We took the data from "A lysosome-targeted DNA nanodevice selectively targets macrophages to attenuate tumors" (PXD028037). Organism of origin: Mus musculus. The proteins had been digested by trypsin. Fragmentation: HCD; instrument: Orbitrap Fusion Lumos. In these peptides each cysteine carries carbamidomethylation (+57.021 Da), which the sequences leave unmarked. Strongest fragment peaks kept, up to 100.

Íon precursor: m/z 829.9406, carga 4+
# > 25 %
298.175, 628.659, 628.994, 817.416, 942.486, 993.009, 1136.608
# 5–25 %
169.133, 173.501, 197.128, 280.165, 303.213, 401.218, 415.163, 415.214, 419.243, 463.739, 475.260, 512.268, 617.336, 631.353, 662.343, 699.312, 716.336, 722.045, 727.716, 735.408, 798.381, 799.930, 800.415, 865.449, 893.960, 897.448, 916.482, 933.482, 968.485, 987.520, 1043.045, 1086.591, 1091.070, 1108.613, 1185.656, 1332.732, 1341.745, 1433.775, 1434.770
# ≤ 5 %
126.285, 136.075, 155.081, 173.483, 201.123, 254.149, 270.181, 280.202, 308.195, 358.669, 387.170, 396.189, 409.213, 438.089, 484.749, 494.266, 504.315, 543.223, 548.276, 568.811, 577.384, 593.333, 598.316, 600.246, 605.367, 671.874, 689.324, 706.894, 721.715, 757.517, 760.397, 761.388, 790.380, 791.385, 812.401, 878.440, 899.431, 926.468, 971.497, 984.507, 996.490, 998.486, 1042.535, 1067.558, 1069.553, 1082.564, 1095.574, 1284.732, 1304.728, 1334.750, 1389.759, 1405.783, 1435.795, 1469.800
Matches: {"[Gln->pyro-Glu]-QGLYDRLPPLPVTPGMEGAGVVVAVGEGVGDRK": 0.99}
Calculated mass: 3315.7285 Da
Matched intensity: 87%
Species: Mus musculus
Observed mass: 3315.733 Da
Residues the ladder does not order: Q1-R6, G28-V29, G30-D31, R32-K33
Fragment matches:
* 136.075 = Y immonium
* 155.081 = int(PG)
* 169.133 = int(PV-CO)
* 197.128 = int(PV)
* 201.123 = int(VT)
* 254.149 = a3
* 270.181 = int(VVA)
* 280.165 = int(PVT-H2O)
* 298.175 = int(PVT)
* 303.213 = y2
* 308.195 = int(LPP)
* 358.669 = b6²⁺
* 387.170 = int(TPGM)
* 401.218 = y3-NH3
* 409.213 = y8²⁺
* 415.163 = int(PGME)
* 415.214 = b7²⁺
* 463.739 = b8²⁺
* 475.260 = y4
* 494.266 = y10²⁺
* 504.315 = int(PPLPV)
* 512.268 = b9²⁺
* 543.223 = int(PGMEGA)
* 568.811 = b10²⁺
* 593.333 = y12²⁺
* 605.367 = int(PPLPVT)
* 617.336 = b11²⁺
* 628.659 = y20³⁺
* 628.994 = y20³⁺+i
* 631.353 = y6
* 662.343 = y21³⁺
* 699.312 = b6-NH3
* 706.894 = y15²⁺
* 716.336 = b6
* 727.716 = y23³⁺
* 735.408 = y16²⁺
* 760.397 = y7
* 799.930 = y17²⁺
* 812.401 = b7-NH3
* 817.416 = y8
* 865.449 = y18²⁺
* 893.960 = y19²⁺
* 916.482 = y9
* 926.468 = b8
* 933.482 = y20-H2O²⁺
* 942.486 = y20²⁺
* 984.507 = y21-NH3²⁺
* 987.520 = y10
* 993.009 = y21²⁺
* 1042.535 = y22²⁺
* 1043.045 = y22²⁺+i
* 1069.553 = y11-NH3
* 1082.564 = y23-NH3²⁺
* 1086.591 = y11
* 1091.070 = y23²⁺
* 1108.613 = a10
* 1136.608 = b10
* 1185.656 = y12
* 1284.732 = y13
* 1304.728 = a12
* 1332.732 = b12
* 1341.745 = y14
* 1405.783 = a13
* 1433.775 = b13
* 1434.770 = b13+i
* 1469.800 = y16